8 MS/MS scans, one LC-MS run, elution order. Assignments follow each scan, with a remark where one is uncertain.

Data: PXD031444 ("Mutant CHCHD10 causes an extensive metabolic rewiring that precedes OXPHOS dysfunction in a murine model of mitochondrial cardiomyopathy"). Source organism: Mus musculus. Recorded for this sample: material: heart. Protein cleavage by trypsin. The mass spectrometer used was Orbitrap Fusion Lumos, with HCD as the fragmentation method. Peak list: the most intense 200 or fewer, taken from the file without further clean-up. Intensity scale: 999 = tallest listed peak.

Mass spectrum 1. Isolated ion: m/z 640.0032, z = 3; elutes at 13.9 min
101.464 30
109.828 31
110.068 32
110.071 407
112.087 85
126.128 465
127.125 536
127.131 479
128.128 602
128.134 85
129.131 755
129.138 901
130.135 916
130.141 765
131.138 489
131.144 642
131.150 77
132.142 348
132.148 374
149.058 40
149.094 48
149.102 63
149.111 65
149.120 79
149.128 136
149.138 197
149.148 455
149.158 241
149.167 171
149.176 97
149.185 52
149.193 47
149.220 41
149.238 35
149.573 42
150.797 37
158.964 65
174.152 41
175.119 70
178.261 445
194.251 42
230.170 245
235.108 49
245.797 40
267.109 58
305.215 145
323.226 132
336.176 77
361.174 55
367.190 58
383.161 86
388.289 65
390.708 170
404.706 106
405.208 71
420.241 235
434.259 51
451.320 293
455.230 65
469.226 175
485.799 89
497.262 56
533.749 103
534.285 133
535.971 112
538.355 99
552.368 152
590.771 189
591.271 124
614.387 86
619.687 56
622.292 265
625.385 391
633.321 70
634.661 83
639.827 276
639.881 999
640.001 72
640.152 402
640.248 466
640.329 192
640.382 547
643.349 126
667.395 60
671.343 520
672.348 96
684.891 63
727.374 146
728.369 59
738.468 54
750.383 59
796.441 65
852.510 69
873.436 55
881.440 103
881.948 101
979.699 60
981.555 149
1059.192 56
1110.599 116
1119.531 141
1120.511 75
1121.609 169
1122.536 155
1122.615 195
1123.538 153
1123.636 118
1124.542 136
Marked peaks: 110.071 [imm(H)], 126.128 [tag reporter], 127.125 [tag reporter], 127.131 [tag reporter], 128.128 [tag reporter], 128.134 [tag reporter], 129.131 [tag reporter], 129.138 [tag reporter], 130.135 [tag reporter], 130.141 [tag reporter], 131.138 [tag reporter], 131.144 [tag reporter], 131.150 [tag reporter], 132.142 [tag reporter], 132.148 [tag reporter], 305.215 [whole tag], 336.176 [b3++], 404.706 [b4++], 405.208 [b4++ M+1], 420.241 [b1], 451.320 [y1], 469.226 [b5++], 533.749 [b6++], 534.285 [b2], 538.355 [y2], 590.771 [b7++], 591.271 [b7++ M+1], 625.385 [y3], 640.001 [precursor+++], 643.349 [a3], 671.343 [b3], 672.348 [b3 M+1], 738.468 [y4], 852.510 [y5], 981.555 [y6], 1110.599 [y7]
Putative IDs: {"(tmtpro)-N(deam)NHHEENISSK(tmtpro)": "strong"}
Elemental formula: C68[13C]14H130N20[15N]4O28 | Calculated mass: 1916.9837 Da | Mass error: +2.1 ppm | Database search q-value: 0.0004 | Protein's organism: Mus musculus

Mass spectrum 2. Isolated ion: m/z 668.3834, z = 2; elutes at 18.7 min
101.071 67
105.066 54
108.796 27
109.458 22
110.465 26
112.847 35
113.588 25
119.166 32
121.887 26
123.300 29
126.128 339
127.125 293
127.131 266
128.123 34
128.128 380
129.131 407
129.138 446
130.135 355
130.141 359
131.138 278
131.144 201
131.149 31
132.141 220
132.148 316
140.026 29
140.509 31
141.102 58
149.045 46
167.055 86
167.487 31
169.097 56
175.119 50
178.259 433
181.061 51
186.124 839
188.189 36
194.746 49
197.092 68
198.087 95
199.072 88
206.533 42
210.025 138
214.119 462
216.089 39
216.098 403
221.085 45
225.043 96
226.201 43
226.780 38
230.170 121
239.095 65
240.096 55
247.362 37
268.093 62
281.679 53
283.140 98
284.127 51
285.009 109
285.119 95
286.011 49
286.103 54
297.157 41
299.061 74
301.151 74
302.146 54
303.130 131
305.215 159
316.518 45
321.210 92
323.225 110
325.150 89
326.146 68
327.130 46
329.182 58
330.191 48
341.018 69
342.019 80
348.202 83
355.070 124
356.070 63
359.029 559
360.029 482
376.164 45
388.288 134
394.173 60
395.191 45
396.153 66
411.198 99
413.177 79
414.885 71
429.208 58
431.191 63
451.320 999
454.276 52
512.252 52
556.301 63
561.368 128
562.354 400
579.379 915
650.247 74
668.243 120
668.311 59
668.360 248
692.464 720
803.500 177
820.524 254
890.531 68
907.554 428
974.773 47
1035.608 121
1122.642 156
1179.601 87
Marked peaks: 101.071 [imm(Q)], 126.128 [tag reporter], 127.125 [tag reporter], 127.131 [tag reporter], 128.123 [tag reporter], 128.128 [tag reporter], 129.131 [tag reporter], 129.138 [tag reporter], 130.135 [tag reporter], 130.141 [tag reporter], 131.138 [tag reporter], 131.144 [tag reporter], 131.149 [tag reporter], 132.141 [tag reporter], 132.148 [tag reporter], 186.124 [a2], 197.092 [b2-NH3], 198.087 [internal SQ-H2O], 214.119 [b2], 216.098 [internal SQ], 283.140 [b3-H2O], 284.127 [b3-NH3], 285.119 [internal SQS-H2O], 301.151 [b3], 303.130 [internal SQS], 305.215 [whole tag], 329.182 [internal SQL], 411.198 [b4-H2O], 429.208 [b4], 431.191 [internal SQSQ], 451.320 [y1], 454.276 [y5++], 561.368 [y2-H2O], 562.354 [y2-NH3], 579.379 [y2], 692.464 [y3], 803.500 [y4-NH3], 820.524 [y4], 890.531 [y5-NH3], 907.554 [y5], 1035.608 [y6], 1122.642 [y7]
Putative IDs: {"NVSQSQLQK(tmtpro)": "very strong"}
Elemental formula: C50[13C]7H99N15[15N]2O19 | Calculated mass: 1334.7479 Da | Mass error: +3.3 ppm | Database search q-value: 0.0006 | Protein's organism: Mus musculus

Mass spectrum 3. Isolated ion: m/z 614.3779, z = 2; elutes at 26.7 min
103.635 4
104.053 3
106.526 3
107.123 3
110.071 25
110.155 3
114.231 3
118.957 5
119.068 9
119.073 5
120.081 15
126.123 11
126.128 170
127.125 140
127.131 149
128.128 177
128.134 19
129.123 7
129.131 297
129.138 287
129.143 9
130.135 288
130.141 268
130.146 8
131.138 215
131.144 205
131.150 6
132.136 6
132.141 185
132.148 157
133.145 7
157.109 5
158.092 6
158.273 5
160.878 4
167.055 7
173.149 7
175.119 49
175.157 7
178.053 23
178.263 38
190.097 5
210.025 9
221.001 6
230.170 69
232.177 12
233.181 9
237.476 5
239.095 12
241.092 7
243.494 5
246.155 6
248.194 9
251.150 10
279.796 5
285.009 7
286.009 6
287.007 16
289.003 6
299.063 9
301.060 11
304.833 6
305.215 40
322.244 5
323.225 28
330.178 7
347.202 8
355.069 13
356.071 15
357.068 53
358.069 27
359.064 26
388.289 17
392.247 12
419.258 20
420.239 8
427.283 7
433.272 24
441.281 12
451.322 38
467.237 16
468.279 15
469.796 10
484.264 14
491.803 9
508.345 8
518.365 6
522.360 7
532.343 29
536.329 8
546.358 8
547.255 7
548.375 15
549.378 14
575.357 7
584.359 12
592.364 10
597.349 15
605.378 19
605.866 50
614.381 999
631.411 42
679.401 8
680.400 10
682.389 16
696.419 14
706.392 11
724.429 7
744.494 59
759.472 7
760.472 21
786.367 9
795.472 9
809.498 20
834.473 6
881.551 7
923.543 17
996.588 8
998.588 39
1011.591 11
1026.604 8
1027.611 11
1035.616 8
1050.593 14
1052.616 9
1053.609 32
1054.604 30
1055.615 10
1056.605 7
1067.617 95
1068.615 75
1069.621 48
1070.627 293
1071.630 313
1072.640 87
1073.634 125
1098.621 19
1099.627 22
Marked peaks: 110.071 [imm(H)], 126.123 [tag reporter], 126.128 [tag reporter], 127.125 [tag reporter], 127.131 [tag reporter], 128.128 [tag reporter], 128.134 [tag reporter], 129.131 [tag reporter], 129.138 [tag reporter], 129.143 [tag reporter], 130.135 [tag reporter], 130.141 [tag reporter], 130.146 [tag reporter], 131.138 [tag reporter], 131.144 [tag reporter], 131.150 [tag reporter], 132.136 [tag reporter], 132.141 [tag reporter], 132.148 [tag reporter], 133.145 [tag reporter], 157.109 [y1-H2O], 158.092 [y1-NH3], 175.119 [y1], 246.155 [y2], 305.215 [whole tag], 330.178 [y3-NH3], 347.202 [y3], 419.258 [b1], 441.281 [b5++], 467.237 [y4-NH3], 484.264 [y4], 491.803 [b6++], 532.343 [b2], 597.349 [y5], 605.378 [precursor-H2O++], 605.866 [precursor-NH3++], 614.381 [precursor++], 631.411 [b3], 696.419 [y6], 744.494 [b4], 809.498 [y7], 881.551 [b5]
Putative IDs: {"(tmtpro)-NLVLHTAR": "very strong"}
Elemental formula: C48[13C]7H95N15[15N]2O14 | Calculated mass: 1226.7420 Da | Mass error: -0.6 ppm | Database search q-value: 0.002 | Protein's organism: Mus musculus

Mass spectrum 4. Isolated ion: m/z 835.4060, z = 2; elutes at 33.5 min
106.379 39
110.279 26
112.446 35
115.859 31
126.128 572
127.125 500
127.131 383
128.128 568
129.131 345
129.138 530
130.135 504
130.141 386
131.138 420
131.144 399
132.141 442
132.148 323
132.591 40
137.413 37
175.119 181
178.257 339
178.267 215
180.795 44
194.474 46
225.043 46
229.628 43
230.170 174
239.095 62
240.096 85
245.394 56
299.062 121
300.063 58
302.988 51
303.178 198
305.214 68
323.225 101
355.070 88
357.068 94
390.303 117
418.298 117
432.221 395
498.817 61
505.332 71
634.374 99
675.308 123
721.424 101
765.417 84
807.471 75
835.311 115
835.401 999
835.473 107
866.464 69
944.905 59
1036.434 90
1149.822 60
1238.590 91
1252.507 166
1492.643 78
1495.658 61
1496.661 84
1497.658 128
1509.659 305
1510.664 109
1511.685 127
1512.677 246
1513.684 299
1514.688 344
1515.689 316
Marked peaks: 126.128 [tag reporter], 127.125 [tag reporter], 127.131 [tag reporter], 128.128 [tag reporter], 129.131 [tag reporter], 129.138 [tag reporter], 130.135 [tag reporter], 130.141 [tag reporter], 131.138 [tag reporter], 131.144 [tag reporter], 132.141 [tag reporter], 132.148 [tag reporter], 175.119 [y1], 303.178 [y2], 305.214 [whole tag], 390.303 [a1], 418.298 [b1], 432.221 [y3], 505.332 [b2], 634.374 [b3], 675.308 [y5], 765.417 [b4], 835.401 [precursor++], 866.464 [b5], 1036.434 [y8], 1238.590 [b8], 1252.507 [y10]
Putative IDs: {"(tmtpro)-LSEMTEQDQ(deam)QR": "strong", "(tmtpro)-LSEMTEQDQQ(deam)R": "very weak"}
These differ only in where the modification sits.
Elemental formula: C61[13C]7H113N17[15N]2O27S | Calculated mass: 1668.7950 Da | Mass error: +1.5 ppm | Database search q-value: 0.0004 | Protein's organism: Mus musculus

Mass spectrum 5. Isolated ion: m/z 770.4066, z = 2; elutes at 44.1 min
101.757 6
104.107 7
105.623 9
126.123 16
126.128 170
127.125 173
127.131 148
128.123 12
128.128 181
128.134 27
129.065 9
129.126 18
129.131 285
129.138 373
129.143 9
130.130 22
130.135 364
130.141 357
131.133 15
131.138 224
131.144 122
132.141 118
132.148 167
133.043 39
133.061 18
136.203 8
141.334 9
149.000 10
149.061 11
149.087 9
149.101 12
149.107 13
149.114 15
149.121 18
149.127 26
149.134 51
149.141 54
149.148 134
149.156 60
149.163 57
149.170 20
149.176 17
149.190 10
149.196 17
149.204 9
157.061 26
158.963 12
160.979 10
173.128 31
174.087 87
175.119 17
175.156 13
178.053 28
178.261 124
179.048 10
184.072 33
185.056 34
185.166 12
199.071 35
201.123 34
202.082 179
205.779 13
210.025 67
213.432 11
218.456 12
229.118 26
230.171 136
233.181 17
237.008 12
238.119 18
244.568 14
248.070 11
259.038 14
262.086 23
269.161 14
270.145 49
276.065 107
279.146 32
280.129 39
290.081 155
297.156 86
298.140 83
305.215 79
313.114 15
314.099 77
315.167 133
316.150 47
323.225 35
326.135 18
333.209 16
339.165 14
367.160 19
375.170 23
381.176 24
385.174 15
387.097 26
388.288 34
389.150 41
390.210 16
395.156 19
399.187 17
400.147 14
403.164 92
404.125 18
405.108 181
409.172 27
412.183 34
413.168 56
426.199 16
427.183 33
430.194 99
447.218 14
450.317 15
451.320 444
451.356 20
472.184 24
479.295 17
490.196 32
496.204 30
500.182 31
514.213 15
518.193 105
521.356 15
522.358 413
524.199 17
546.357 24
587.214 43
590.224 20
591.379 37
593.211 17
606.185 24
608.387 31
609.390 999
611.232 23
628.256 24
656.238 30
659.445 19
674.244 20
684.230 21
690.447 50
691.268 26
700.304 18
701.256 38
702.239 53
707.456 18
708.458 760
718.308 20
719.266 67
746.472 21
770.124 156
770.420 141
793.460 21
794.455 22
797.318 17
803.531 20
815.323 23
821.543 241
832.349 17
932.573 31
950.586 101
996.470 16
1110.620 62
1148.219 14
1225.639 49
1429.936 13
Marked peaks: 126.123 [tag reporter], 126.128 [tag reporter], 127.125 [tag reporter], 127.131 [tag reporter], 128.123 [tag reporter], 128.128 [tag reporter], 128.134 [tag reporter], 129.126 [tag reporter], 129.131 [tag reporter], 129.138 [tag reporter], 129.143 [tag reporter], 130.130 [tag reporter], 130.135 [tag reporter], 130.141 [tag reporter], 131.133 [tag reporter], 131.138 [tag reporter], 131.144 [tag reporter], 132.141 [tag reporter], 132.148 [tag reporter], 133.043 [imm(C(cam))], 173.128 [internal SL-CO], 174.087 [a2], 184.072 [b2-H2O], 185.056 [b2-NH3], 201.123 [internal SL], 202.082 [b2], 229.118 [internal LD], 248.070 [internal DC(cam)-CO], 262.086 [internal C(cam)E-CO], 276.065 [internal DC(cam)], 290.081 [internal C(cam)E], 297.156 [b3-H2O], 298.140 [b3-NH3], 305.215 [whole tag], 315.167 [b3], 316.150 [internal SLD], 387.097 [internal DC(cam)E-H2O], 389.150 [internal LDC(cam)], 403.164 [internal C(cam)EI], 405.108 [internal DC(cam)E], 412.183 [b4-H2O], 413.168 [b4-NH3], 430.194 [b4], 451.320 [y1], 518.193 [internal LDC(cam)E], 522.358 [y2], 590.224 [b5], 591.379 [y3-H2O], 609.390 [y3], 690.447 [y4-H2O], 691.268 [a6], 701.256 [b6-H2O], 702.239 [b6-NH3], 708.458 [y4], 719.266 [b6], 803.531 [y5-H2O], 815.323 [b7-NH3], 821.543 [y5], 832.349 [b7], 932.573 [y6-H2O], 950.586 [y6], 1110.620 [y7], 1225.639 [y8]
Putative IDs: {"NSLDC(cam)EIVSAK(tmtpro)": "very strong"}
Elemental formula: C58[13C]7H111N15[15N]2O23S | Calculated mass: 1538.7935 Da | Mass error: +3.3 ppm | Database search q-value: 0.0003 | Protein's organism: Mus musculus

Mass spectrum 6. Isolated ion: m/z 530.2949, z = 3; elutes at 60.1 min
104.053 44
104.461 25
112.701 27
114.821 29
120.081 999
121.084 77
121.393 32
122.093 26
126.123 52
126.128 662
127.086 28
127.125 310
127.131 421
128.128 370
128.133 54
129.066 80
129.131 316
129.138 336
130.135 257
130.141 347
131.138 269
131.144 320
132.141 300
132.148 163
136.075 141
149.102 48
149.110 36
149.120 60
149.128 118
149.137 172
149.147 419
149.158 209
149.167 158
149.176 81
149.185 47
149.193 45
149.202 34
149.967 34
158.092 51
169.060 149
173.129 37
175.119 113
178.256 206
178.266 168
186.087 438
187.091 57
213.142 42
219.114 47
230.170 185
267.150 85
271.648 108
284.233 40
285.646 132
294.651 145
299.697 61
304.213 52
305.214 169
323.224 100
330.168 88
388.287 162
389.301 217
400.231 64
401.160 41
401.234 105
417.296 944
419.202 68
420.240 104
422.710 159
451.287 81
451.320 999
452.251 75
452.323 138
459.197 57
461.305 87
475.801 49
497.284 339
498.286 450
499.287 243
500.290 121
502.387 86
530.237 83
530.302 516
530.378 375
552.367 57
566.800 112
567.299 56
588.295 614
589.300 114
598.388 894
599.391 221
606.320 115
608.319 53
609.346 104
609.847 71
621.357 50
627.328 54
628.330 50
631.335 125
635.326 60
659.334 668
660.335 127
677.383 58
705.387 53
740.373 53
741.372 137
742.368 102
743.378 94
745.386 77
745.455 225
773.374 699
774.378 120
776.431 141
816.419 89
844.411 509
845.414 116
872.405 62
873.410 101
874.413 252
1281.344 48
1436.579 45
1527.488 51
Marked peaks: 120.081 [imm(F)], 121.084 [imm(F) M+1], 126.123 [tag reporter], 126.128 [tag reporter], 127.125 [tag reporter], 127.131 [tag reporter], 128.128 [tag reporter], 128.133 [tag reporter], 129.131 [tag reporter], 129.138 [tag reporter], 130.135 [tag reporter], 130.141 [tag reporter], 131.138 [tag reporter], 131.144 [tag reporter], 132.141 [tag reporter], 132.148 [tag reporter], 299.697 [y2++], 305.214 [whole tag], 420.240 [b1], 451.320 [y1], 452.323 [y1 M+1], 588.295 [b3], 589.300 [b3 M+1], 598.388 [y2], 599.391 [y2 M+1], 631.335 [a4], 659.334 [b4], 660.335 [b4 M+1], 745.455 [y3], 773.374 [b5], 774.378 [b5 M+1], 816.419 [a6], 844.411 [b6], 845.414 [b6 M+1]
Putative IDs: {"(tmtpro)-DE(-h2o)GANAFFK(tmtpro)": "moderate", "(tmtpro)-D(-h2o)EGANAFFK(tmtpro)": "very weak"}
These differ only in where the modification sits.
Protein's organism: Mus musculus

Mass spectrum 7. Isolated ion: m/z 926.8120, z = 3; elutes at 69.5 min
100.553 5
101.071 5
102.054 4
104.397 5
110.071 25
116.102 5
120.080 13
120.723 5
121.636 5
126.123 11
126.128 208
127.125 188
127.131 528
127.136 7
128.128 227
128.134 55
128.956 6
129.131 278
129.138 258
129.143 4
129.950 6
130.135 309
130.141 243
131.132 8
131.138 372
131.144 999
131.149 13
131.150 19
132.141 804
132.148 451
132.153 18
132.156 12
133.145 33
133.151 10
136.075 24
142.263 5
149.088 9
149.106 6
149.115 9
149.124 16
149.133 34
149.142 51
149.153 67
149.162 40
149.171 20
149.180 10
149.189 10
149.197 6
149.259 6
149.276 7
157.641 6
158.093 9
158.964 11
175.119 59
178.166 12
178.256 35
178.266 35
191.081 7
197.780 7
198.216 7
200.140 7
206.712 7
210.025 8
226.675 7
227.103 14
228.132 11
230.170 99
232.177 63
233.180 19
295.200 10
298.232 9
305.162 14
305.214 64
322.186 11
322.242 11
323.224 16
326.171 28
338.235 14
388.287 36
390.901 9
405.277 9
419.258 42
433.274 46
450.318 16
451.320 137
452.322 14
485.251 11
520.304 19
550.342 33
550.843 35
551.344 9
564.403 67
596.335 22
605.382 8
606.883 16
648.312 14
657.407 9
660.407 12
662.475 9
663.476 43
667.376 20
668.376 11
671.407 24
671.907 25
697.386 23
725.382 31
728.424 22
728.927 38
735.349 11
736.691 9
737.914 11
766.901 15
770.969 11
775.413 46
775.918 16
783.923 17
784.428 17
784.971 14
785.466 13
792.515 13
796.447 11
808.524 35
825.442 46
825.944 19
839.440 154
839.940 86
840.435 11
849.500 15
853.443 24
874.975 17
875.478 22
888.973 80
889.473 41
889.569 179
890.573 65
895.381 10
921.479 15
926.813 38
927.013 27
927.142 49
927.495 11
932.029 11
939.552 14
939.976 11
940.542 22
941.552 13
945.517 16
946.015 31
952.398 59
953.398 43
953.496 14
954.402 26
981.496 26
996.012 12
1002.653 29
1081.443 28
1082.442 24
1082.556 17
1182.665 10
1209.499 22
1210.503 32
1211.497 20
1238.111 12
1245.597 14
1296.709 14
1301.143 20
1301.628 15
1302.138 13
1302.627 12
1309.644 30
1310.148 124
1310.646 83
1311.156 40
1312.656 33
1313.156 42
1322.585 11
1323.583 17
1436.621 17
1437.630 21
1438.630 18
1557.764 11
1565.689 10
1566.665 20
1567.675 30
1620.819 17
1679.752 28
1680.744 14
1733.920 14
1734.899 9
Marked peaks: 101.071 [imm(Q)], 102.054 [imm(E)], 120.080 [imm(F)], 126.123 [tag reporter], 126.128 [tag reporter], 127.125 [tag reporter], 127.131 [tag reporter], 127.136 [tag reporter], 128.128 [tag reporter], 128.134 [tag reporter], 129.131 [tag reporter], 129.138 [tag reporter], 129.143 [tag reporter], 130.135 [tag reporter], 130.141 [tag reporter], 131.132 [tag reporter], 131.138 [tag reporter], 131.144 [tag reporter], 131.149 [tag reporter], 131.150 [tag reporter], 132.141 [tag reporter], 132.148 [tag reporter], 132.153 [tag reporter], 133.145 [tag reporter], 133.151 [tag reporter], 136.075 [imm(Y)], 158.093 [y1-NH3], 175.119 [y1], 305.162 [y2-NH3], 305.214 [whole tag], 322.186 [y2], 419.258 [b1], 485.251 [y3], 520.304 [b2], 550.342 [b4++], 550.843 [b4++ M+1], 551.344 [b4++ M+2], 606.883 [b5++], 648.312 [y4], 667.376 [b3], 668.376 [b3 M+1], 671.407 [b6++], 671.907 [b6++ M+1], 728.424 [b7++], 728.927 [b7++ M+1], 735.349 [y5], 784.971 [b8++], 785.466 [b8++ M+1], 895.381 [y6], 952.398 [y7], 953.398 [y7 M+1], 954.402 [y7 M+2], 1081.443 [y8], 1082.442 [y8 M+1], 1209.499 [y9], 1210.503 [y9 M+1], 1211.497 [y9 M+2], 1322.585 [y10], 1323.583 [y10 M+1], 1436.621 [y11], 1437.630 [y11 M+1], 1438.630 [y11 M+2], 1565.689 [y12]
Putative IDs: {"(tmtpro)-NTFK(tmtpro)IENLQEGC(cam)SYYFR with an M+1 precursor": "weak", "(tmtpro)-NTFK(tmtpro)IENLQ(deam)EGC(cam)SYYFR": "very weak", "(tmtpro)-NTFK(tmtpro)IEN(deam)LQEGC(cam)SYYFR": "very weak"}
Protein's organism: Mus musculus

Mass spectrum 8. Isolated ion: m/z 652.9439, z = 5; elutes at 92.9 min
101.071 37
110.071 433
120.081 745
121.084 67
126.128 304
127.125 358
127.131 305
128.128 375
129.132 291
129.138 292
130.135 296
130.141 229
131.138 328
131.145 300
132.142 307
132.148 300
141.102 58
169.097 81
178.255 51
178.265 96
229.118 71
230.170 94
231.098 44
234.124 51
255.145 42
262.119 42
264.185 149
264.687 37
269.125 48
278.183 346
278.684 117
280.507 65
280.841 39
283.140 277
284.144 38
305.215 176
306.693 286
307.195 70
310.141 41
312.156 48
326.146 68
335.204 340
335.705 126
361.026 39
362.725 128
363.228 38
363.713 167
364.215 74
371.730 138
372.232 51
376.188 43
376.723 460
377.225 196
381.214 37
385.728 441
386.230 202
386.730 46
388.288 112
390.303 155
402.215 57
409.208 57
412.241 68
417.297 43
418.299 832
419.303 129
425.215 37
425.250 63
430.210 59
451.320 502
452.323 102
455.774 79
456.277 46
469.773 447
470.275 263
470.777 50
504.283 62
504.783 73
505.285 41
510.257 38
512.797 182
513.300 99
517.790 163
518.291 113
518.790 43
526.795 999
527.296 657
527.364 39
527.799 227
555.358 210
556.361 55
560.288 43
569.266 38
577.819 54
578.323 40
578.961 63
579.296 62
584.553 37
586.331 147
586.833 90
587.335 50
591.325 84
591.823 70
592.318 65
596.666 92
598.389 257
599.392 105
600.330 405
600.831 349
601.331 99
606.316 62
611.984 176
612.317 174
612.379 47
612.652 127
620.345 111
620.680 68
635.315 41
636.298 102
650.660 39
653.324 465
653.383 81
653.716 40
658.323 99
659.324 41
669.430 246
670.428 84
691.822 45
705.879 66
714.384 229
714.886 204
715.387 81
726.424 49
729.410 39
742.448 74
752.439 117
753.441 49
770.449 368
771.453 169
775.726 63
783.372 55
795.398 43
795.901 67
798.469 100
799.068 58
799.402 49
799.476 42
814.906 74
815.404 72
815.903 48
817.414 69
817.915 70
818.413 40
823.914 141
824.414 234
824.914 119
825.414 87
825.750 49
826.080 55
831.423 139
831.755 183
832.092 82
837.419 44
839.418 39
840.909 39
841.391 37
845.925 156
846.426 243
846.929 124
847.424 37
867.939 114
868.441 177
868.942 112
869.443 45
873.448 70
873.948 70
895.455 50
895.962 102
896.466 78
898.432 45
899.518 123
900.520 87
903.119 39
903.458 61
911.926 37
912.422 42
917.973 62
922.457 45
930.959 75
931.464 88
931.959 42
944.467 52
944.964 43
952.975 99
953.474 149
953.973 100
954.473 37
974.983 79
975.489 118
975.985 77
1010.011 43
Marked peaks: nothing assigned
Putative IDs: unassigned